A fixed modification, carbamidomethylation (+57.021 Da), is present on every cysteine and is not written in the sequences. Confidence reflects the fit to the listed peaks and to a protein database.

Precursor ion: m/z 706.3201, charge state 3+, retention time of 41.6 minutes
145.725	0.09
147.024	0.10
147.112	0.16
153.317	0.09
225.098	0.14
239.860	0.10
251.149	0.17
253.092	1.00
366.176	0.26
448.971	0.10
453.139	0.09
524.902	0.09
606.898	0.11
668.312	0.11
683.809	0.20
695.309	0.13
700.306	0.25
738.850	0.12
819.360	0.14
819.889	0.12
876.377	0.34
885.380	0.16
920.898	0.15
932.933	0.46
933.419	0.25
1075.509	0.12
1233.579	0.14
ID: DHLDCGSVASPNRETEAMK - fairly high
Elemental formula: C84H137N27O33S2; Calculated mass: 2115.9314 Da; Intensity explained: 61%; Backbone bonds with an ion: 6 of 18; Organism: Bacillus atrophaeus; Order not shown by the fragments: D1-H2, D4-C5, G6-V8, A9-S10, P11-M18
Peak identities:
145.725	0.09 = ?
147.024	0.10 = ?
147.112	0.16 = y1
153.317	0.09 = ?
225.098	0.14 = a2
239.860	0.10 = ?
251.149	0.17 = int HL
253.092	1.00 = b2
366.176	0.26 = b3
448.971	0.10 = ?
453.139	0.09 = ?
524.902	0.09 = ?
606.898	0.11 = ?
668.312	0.11 = ?
683.809	0.20 = ?
695.309	0.13 = ?
700.306	0.25 = precursor-H2O³⁺
738.850	0.12 = y14²⁺
819.360	0.14 = ?
819.889	0.12 = ?
876.377	0.34 = y16²⁺
885.380	0.16 = ?
920.898	0.15 = ?
932.933	0.46 = y17²⁺
933.419	0.25 = ?
1075.509	0.12 = y9
1233.579	0.14 = y11

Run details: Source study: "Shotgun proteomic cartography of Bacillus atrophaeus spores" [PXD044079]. This one is from Bacillus atrophaeus ATCC 9372. Conditions of this sample: strain: ATCC 9372; material: spores; extract: SDS-PAGE single band, trypsin digest. Peptides were generated by digestion with trypsin. Data were collected on Q Exactive HF.